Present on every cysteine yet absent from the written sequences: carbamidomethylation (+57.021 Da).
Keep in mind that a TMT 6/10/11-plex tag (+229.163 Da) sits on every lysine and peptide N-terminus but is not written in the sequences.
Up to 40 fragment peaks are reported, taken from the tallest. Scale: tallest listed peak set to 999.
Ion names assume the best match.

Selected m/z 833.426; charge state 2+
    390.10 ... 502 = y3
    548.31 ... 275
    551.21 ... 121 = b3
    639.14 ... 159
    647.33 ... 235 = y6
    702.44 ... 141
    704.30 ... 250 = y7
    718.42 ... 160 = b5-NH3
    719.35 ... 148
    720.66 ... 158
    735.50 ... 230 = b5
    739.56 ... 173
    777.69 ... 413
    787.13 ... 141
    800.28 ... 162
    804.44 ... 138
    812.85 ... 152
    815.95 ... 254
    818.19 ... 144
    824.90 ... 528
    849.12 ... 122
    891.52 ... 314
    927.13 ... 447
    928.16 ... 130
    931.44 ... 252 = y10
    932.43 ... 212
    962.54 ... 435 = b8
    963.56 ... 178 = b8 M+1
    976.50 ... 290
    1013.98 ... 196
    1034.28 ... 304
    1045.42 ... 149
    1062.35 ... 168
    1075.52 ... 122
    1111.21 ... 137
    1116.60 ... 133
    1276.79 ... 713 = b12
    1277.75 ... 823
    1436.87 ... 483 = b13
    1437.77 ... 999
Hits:
1) SAYALGGLGSGICPN | 99%
PTMs: only the fixed ones | Elemental formula: C69[13C]4H117N18[15N]O23S | Calculated mass: 1664.8395 Da | Matched intensity: 32% | Backbone bonds with an ion: 6 of 14 | Observed mass: 1664.837 Da | Termini: one end was not made by the enzyme

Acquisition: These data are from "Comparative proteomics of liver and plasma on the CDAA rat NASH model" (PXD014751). In terms of species, the sample is from Rattus norvegicus. Recorded for this sample: strain: Han Wistar (RjHan:WI); time: 12 weeks on diet; diet: CDAA and CSAA animals mixed in one TMT plex. Peptides were generated by digestion with trypsin. Instrument: Orbitrap Fusion Lumos, CID. Fragment m/z values are accurate only to about 0.5.